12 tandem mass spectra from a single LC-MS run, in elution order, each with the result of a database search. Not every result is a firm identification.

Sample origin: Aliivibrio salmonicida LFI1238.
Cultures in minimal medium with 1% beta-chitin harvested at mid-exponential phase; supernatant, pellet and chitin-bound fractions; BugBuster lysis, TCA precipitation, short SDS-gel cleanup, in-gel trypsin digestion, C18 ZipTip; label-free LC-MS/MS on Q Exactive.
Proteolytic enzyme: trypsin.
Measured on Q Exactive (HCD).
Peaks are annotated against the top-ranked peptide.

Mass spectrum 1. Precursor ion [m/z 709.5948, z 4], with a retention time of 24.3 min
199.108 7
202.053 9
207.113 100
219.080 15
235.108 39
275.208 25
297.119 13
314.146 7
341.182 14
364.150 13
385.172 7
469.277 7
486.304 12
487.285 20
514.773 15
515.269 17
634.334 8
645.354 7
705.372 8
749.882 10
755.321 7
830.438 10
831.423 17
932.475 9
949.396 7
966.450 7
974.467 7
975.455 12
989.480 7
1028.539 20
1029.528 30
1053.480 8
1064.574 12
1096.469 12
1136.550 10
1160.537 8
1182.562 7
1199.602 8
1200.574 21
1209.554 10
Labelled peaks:
* 275.208 = y2 +KK
* 487.285 = y4 +PN[Deamidated]
* 645.354 = y6 +SA
* 831.423 = y8 +GE
* 932.475 = y9 +T
* 1029.528 = y10 +P
* 515.269 = y10(2+)
* 1200.574 = y12 +GN
* 749.882 = y15(2+) +GQI
* 1136.550 = y21(2+)
* 235.108 = b2 +AY
* 364.150 = b3 +E
* 949.396 = b8
* 1096.469 = b9 +F
* 1209.554 = b10 +L
* 469.277 = y4-H2O
* 1182.562 = y12-H2O
* 207.113 = a2
* 199.108 = internal-PT
* 314.146 = internal-QGQ
* 341.182 = internal-PN[Deamidated]K
* 385.172 = internal-PTGE
Top hit: AYEAENRDFLQGQIGNPTGESAPN[Deamidated]KK [85%]

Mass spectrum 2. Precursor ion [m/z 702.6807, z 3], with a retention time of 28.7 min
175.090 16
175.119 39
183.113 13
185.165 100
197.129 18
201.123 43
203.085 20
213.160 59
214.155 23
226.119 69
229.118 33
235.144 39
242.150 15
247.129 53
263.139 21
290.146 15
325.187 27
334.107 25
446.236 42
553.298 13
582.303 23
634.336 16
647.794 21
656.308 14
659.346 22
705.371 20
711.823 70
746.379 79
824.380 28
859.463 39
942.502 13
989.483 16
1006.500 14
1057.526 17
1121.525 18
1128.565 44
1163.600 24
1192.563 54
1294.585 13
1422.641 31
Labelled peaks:
* 247.129 = y2 +DI
* 263.139 = b2 +VY
* 1294.585 = b12
* 647.794 = b12(2+)
* 1422.641 = b13 +Q
* 711.823 = b13(2+)
* 824.380 = b15(2+) +PQ
* 229.118 = y2-H2O
* 235.144 = a2
* 325.187 = internal-PQV
* 553.298 = internal-PQVLD
Top hit: VYAGVEHN[Deamidated]HSAQQPQVLDI [45%]; or VYAGVEHNHSAQ[Deamidated]QPQVLDI [35%]
Positional isomers that this scan does not fully resolve.

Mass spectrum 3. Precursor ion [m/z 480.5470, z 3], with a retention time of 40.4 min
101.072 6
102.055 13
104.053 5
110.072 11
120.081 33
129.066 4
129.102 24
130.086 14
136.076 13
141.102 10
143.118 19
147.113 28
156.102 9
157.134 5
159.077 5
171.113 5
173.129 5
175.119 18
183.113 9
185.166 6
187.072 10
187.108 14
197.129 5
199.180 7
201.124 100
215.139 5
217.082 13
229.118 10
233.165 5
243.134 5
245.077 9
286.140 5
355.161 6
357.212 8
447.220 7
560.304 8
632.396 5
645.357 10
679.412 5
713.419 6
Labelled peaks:
* 147.113 = y1 +K
* 447.220 = y4 +NGE
* 560.304 = y5 +L
* 229.118 = b2 +DI
* 286.140 = b3 +G
* 129.102 = y1-H2O
* 130.086 = y1-NH3
* 201.124 = a2
* 102.055 = imm E
Top hit: DIGEEVAILNGEK and an iron(III) ion in place of three protons (+52.911 Da), position not fixed by the fragments [40%]

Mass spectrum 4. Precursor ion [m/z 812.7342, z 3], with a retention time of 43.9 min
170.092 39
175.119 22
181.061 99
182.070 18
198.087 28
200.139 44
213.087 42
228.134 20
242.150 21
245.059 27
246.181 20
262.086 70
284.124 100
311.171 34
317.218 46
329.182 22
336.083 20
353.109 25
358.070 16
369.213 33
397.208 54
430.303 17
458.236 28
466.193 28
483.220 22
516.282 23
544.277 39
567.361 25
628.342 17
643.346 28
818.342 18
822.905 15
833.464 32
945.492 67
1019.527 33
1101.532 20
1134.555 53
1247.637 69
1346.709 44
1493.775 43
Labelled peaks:
* 246.181 = y2 +VK
* 317.218 = y3 +A
* 430.303 = y4 +I
* 567.361 = y5 +H
* 833.464 = y7 +HE
* 1019.527 = y9 +AD
* 1134.555 = y10 +D
* 1247.637 = y11 +I
* 1346.709 = y12 +V
* 1493.775 = y13 +F
* 945.492 = y17(2+)
* 262.086 = b2 +NM[Oxidation]
* 198.087 = b2-CH4SO
* 245.059 = b2-NH3
* 483.220 = b5-CH4SO
* 284.124 = internal-PDA
* 397.208 = internal-LPDA
* 544.277 = internal-PDALF
* 643.346 = internal-PDALFV
Top hit: NM[Oxidation]N[Deamidated]GLPDALFVIDADHEHIAVK [95%]

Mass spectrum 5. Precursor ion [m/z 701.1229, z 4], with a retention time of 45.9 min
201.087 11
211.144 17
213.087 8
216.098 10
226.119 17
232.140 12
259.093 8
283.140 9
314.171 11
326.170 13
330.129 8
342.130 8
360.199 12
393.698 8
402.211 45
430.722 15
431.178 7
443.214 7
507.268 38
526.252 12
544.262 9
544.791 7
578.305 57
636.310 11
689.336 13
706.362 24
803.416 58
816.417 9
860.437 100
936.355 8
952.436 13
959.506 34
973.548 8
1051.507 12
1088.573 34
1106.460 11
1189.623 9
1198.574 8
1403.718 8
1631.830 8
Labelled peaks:
* 232.140 = y2 +GR
* 360.199 = y3 +Q
* 507.268 = y4 +F
* 578.305 = y5 +A
* 706.362 = y6 +Q
* 803.416 = y7 +P
* 402.211 = y7(2+)
* 860.437 = y8 +G
* 430.722 = y8(2+)
* 959.506 = y9 +V
* 314.171 = b3 +IAE
* 443.214 = b4 +E
* 544.262 = b5 +T
* 1403.718 = b13
* 1631.830 = b15 +ID
* 816.417 = b15(2+)
* 689.336 = y6-NH3
* 393.698 = y7-NH3(2+)
* 526.252 = b5-H2O
* 201.087 = internal-AE
* 211.144 = internal-PL
* 213.087 = internal-DP
* 226.119 = internal-PQ
* 259.093 = internal-EE
* 283.140 = internal-GPQ
* 326.170 = internal-IDP
* 330.129 = internal-AEE
* 431.178 = internal-AEET
Top hit: IAEETPELIHQAAIDPLVGPQAFQGR picked at isotope +1 [99%]

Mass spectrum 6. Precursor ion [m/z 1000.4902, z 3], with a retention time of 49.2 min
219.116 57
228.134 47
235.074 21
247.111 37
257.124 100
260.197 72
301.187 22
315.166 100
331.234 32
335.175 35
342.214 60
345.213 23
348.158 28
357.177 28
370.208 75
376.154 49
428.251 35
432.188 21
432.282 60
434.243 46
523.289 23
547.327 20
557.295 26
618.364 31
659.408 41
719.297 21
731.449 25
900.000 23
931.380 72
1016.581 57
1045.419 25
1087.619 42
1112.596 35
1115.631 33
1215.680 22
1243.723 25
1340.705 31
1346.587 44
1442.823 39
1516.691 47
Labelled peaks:
* 335.175 = y3 +GMK
* 434.243 = y4 +V
* 547.327 = y5 +I
* 618.364 = y6 +A
* 731.449 = y7 +I
* 1016.581 = y10 +GDI
* 1087.619 = y11 +A
* 1215.680 = y12 +Q
* 247.111 = b2 +M[Oxidation]V
* 376.154 = b3 +E
* 219.116 = a2
* 348.158 = a3
* 257.124 = internal-QAG
* 357.177 = internal-NEL
Top hit: M[Oxidation]VEMQANDRNELTYAQAGDIIAIVGMK picked at isotope +2 [85%]

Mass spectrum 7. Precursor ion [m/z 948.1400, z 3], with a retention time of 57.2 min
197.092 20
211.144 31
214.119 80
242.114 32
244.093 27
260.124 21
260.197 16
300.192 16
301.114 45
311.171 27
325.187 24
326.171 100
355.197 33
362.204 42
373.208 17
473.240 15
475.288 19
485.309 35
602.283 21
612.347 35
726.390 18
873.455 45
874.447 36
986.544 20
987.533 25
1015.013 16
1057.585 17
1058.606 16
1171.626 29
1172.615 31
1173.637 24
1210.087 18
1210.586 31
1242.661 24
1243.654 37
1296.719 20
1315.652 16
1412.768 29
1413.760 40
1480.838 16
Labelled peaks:
* 362.204 = y3 +SQK
* 475.288 = y4 +L
* 612.347 = y5 +H
* 726.390 = y6 +N
* 873.455 = y7 +F
* 986.544 = y8 +I
* 1057.585 = y9 +A
* 1171.626 = y10 +N
* 1242.661 = y11 +A
* 1412.768 = y13 +GL
* 1210.087 = y22(2+)
* 214.119 = b2 +VN
* 311.171 = b3 +P
* 197.092 = b2-NH3
* 325.187 = internal-NPI
* 326.171 = internal-PID
* 473.240 = internal-PIDF
* 602.283 = internal-PIDFE
* 1210.586 = y22(2+) 13C
* 1413.760 = y13 13C
Top hit: VNPIDFENSEGN[Deamidated]LGLANAIFNHLSQK [35%]; or VNPIDFEN[Deamidated]SEGNLGLANAIFNHLSQK [30%]; or VNPIDFENSEGNLGLAN[Deamidated]AIFNHLSQK [20%]
Positional isomers that this scan does not fully resolve.

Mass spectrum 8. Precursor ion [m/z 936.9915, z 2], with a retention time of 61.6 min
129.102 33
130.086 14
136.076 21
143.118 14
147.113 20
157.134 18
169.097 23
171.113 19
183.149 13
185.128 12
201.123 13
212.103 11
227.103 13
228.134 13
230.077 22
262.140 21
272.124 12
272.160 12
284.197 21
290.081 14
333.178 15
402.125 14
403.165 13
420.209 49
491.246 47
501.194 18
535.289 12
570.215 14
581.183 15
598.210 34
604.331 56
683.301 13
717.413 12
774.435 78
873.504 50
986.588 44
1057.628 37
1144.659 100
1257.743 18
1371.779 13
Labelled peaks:
* 147.113 = y1 +K
* 262.140 = y2 +D
* 333.178 = y3 +A
* 420.209 = y4 +S
* 491.246 = y5 +A
* 604.331 = y6 +L
* 717.413 = y7 +I
* 774.435 = y8 +G
* 873.504 = y9 +V
* 986.588 = y10 +L
* 1057.628 = y11 +A
* 1144.659 = y12 +S
* 1257.743 = y13 +L
* 1371.779 = y14 +N
* 272.124 = b3 +VGD
* 501.194 = b5 +ND
* 130.086 = y1-NH3
* 598.210 = b6-NH3
* 129.102 = a2
* 143.118 = internal-GI-CO
* 157.134 = internal-AL-CO
* 171.113 = internal-GI
* 185.128 = internal-AL
* 201.123 = internal-LS
* 228.134 = internal-NL
* 230.077 = internal-DN
* 272.160 = internal-LSA
* 284.197 = internal-ALV
* 402.125 = internal-GDND
Top hit: VGDNDNLSALVGILASADK picked at isotope +1 [99%]

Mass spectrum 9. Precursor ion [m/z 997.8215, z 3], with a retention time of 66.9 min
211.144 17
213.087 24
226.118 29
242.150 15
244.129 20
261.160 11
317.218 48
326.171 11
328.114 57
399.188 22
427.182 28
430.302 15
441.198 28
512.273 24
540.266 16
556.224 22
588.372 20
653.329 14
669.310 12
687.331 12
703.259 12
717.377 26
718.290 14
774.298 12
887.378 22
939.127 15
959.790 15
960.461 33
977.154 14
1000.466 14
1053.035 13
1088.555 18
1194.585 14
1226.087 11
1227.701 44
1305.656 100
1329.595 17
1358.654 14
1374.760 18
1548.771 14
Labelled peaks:
* 317.218 = y3 +LGK
* 430.302 = y4 +L
* 588.372 = y6 +SA
* 1305.656 = y12
* 653.329 = y12(2+)
* 717.377 = y13(2+) +K
* 1548.771 = y14 +D
* 1226.087 = y22(2+)
* 959.790 = y26(3+)
* 211.144 = b2 +LP
* 326.171 = b3 +D
* 441.198 = b4 +D
* 540.266 = b5 +V
* 669.310 = b6 +E
* 887.378 = b8 +M[Oxidation]A
* 1000.466 = b9 +I
* 1329.595 = b12 +EAE
* 512.273 = a5
* 213.087 = internal-PD
* 244.129 = internal-DK
* 328.114 = internal-PDD
* 427.182 = internal-PDDV
* 556.224 = internal-PDDVE
* 703.259 = internal-PDDVEM[Oxidation]
* 718.290 = internal-PMTC[Carbamidomethyl]VE
Top hit: LPDDVEM[Oxidation]AIEAELDKPMTC[Carbamidomethyl]VESALLGK picked at isotope +1 [98%]

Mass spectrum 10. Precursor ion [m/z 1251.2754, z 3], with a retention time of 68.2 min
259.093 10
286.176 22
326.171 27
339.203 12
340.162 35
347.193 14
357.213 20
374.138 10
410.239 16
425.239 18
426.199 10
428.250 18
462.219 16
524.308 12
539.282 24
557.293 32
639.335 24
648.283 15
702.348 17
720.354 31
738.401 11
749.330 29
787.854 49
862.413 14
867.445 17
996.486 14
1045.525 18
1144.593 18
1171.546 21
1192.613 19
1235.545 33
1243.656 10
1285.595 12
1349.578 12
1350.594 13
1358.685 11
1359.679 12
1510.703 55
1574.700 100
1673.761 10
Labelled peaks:
* 347.193 = y3 +AEK
* 462.219 = y4 +D
* 648.283 = y6 +GE
* 749.330 = y7 +T
* 862.413 = y8 +I
* 1235.545 = y11 +PM[Oxidation]E
* 1349.578 = y12 +N
* 1574.700 = y14 +PQ
* 787.854 = y14(2+)
* 1673.761 = y15 +V
* 286.176 = b3 +TAL
* 357.213 = b4 +A
* 428.250 = b5 +A
* 557.293 = b6 +E
* 720.354 = b7 +Y
* 1045.525 = b10 +PDL
* 1144.593 = b11 +V
* 1243.656 = b12 +V
* 1358.685 = b13 +D
* 1171.546 = y11-CH4SO
* 1285.595 = y12-CH4SO
* 1510.703 = y14-CH4SO
* 339.203 = b4-H2O
* 410.239 = b5-H2O
* 539.282 = b6-H2O
* 702.348 = b7-H2O
* 259.093 = internal-EE
* 326.171 = internal-PDL
* 340.162 = internal-PQN
* 374.138 = internal-PM[Oxidation]E
* 425.239 = internal-PDLV
* 524.308 = internal-PDLVV
* 639.335 = internal-PDLVVD
* 1359.679 = b13 13C
Top hit: TALAAEYPDLVVDVEEITFVPQNPM[Oxidation]EITGEDAEK picked at isotope +2 [99%]

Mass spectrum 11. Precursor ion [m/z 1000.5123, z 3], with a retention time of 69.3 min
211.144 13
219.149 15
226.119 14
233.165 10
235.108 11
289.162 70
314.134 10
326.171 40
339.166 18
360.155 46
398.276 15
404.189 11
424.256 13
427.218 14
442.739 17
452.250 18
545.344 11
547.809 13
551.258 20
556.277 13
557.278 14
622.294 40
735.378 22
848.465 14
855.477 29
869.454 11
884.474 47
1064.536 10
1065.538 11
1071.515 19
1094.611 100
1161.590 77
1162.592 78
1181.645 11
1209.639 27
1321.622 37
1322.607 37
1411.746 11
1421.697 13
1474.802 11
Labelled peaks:
* 884.474 = y7
* 442.739 = y7(2+)
* 1094.611 = y9 +PL
* 547.809 = y9(2+)
* 1209.639 = y10 +D
* 1065.538 = y18(2+)
* 869.454 = b8
* 1071.515 = b10 +SD
* 326.171 = internal-IDP
* 360.155 = internal-DPF
* 557.278 = internal-PSMLQ
Top hit: APSMLQQLSDPFDFVIDPLPNHLFTR picked at isotope +1 [60%]

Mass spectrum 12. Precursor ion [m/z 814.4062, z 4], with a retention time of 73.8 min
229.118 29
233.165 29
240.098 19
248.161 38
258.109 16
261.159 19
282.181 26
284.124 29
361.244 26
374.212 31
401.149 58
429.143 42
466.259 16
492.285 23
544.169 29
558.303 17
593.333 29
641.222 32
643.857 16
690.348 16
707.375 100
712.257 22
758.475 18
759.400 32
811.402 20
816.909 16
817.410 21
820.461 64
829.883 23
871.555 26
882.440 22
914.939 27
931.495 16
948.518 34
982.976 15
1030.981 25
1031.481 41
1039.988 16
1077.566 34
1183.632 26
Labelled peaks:
* 248.161 = y2 +TK
* 361.244 = y3 +L
* 492.285 = y4 +M
* 593.333 = y5 +T
* 707.375 = y6 +N
* 820.461 = y7 +I
* 948.518 = y8 +Q
* 1077.566 = y9 +E
* 429.143 = b4
* 544.169 = b5 +D
* 641.222 = b6 +P
* 712.257 = b7 +A
* 829.883 = b15(2+)
* 914.939 = b17(2+) +LG
* 1039.988 = b19(2+) +YS
* 690.348 = y6-NH3
* 931.495 = y8-NH3
* 1030.981 = b19-H2O(2+)
* 401.149 = a4
* 229.118 = internal-DI
* 233.165 = internal-IF-CO
* 240.098 = internal-EQ-H2O
* 258.109 = internal-EQ
* 261.159 = internal-IF
* 282.181 = internal-PAI
* 284.124 = internal-DPA
* 1031.481 = b19-H2O(2+) 13C
Top hit: C[Pyro-carbamidomethyl]GDIDPAIIFHLHDALGYSVEQINTMLTK [70%]